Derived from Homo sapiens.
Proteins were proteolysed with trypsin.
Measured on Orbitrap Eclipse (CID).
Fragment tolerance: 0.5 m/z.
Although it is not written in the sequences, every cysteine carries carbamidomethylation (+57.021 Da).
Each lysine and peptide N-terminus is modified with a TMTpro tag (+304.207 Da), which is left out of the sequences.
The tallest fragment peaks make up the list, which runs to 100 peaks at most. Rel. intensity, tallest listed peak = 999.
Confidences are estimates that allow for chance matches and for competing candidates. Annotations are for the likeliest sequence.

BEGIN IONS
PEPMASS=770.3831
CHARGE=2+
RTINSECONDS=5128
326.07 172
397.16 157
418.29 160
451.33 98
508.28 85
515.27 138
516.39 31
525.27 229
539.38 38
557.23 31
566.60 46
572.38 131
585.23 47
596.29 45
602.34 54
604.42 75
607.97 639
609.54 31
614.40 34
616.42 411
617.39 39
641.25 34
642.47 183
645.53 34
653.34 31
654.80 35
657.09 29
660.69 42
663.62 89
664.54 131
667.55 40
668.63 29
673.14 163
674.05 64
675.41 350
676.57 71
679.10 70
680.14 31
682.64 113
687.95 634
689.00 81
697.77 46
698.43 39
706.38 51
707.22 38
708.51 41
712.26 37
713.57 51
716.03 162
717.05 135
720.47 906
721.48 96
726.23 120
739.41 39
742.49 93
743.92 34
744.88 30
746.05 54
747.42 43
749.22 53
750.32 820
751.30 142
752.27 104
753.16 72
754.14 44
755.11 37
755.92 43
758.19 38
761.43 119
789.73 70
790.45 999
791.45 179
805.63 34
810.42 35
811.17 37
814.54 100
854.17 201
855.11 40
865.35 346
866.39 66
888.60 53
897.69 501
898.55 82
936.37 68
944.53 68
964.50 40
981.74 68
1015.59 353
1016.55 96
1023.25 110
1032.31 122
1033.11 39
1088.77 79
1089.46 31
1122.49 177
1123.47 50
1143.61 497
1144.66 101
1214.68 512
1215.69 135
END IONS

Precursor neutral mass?
Subtract 1.00728 from the m/z and multiply the result by 2: 1538.752 Da.

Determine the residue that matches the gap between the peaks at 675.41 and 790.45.
The peaks are 115.04 apart, matching aspartate (D) with residue mass 115.03.

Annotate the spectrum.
{"y2+ +CF": 326.07, "y3+ +A": 397.16, "y4+ +Q": 525.27, "y5+ +A": 596.29, "y6+ +G": 653.34, "y7+ +P": 750.32, "y8+ +D": 865.35, "y9+ +A": 936.37, "y10+ +W": 1122.49, "b1+ +L": 418.29, "b2+ +W": 604.42, "b3+ +A": 675.41, "b4+ +D": 790.45, "b6+ +PG": 944.53, "b7+ +A": 1015.59, "b8+ +Q": 1143.61, "b9+ +A": 1214.68, "precursor-H2O++": 761.43, "b3+ isotope": 676.57, "y7+ isotope": 751.30, "b4+ isotope": 791.45, "y8+ isotope": 866.39, "b7+ isotope": 1016.55, "y10+ isotope": 1123.47, "b8+ isotope": 1144.66, "b9+ isotope": 1215.69}

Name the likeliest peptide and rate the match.
LWADPGAQACF
Conf.: 99%